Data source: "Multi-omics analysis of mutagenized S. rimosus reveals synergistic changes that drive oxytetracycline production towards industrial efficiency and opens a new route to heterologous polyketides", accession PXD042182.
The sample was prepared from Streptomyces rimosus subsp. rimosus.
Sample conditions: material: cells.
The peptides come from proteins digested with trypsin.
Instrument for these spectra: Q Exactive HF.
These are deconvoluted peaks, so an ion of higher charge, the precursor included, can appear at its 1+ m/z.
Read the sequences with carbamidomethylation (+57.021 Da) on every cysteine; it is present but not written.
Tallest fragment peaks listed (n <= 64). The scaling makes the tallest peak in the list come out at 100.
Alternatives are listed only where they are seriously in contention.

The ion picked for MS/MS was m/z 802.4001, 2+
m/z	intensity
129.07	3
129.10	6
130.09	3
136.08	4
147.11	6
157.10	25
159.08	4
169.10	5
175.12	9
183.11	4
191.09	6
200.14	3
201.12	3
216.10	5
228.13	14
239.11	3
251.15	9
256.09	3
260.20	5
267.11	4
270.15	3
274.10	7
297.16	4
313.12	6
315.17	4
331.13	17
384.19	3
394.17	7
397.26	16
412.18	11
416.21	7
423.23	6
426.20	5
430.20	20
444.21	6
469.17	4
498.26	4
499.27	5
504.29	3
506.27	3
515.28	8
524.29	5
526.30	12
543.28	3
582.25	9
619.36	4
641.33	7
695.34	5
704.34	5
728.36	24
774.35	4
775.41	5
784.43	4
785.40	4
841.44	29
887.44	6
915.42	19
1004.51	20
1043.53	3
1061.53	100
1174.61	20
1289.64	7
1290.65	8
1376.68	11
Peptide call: VGASDIGYLSDEHIK (0.99)
Formula: C70H110N18O25 | Monoisotopic mass: 1602.7890 Da | Mass error: -2.1 ppm | Share of listed intensity explained: 73% | Backbone bonds with an ion: 13 of 14 | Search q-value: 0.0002 | Precursor neutral mass: 1602.786 Da | Order not fixed by the main ion series: V1-G2
Ion assignments: 1061.53: y9+, 841.44: y7+, 157.10: b2+, 728.36: y6+, 430.20: b5+, 1174.61: y10+, 1004.51: y8+, 331.13: GASD internal, 397.26: y3+, 228.13: b3+, 526.30: y4+, 1376.68: y12+, 412.18: b5-H2O+, 251.15: HI internal, 515.28: a6+, 641.33: y5+, 1289.64: y11+, 274.10: ASD internal, 129.10: a2+, 147.11: y1+, 260.20: y2+, 216.10: GAS internal, 315.17: b4+, 136.08: Imm-Y, 183.11: LS-H2O internal, 469.17: SDEH internal, 297.16: b4-H2O+, 159.08: AS internal, 267.11: EH internal, 129.07: GA internal, 130.09: y1-NH3+, 256.09: ASD-H2O internal, 200.14: a3+, 543.28: b6+, 201.12: LS internal, 1043.53: y9-H2O+, 239.11: EH-CO internal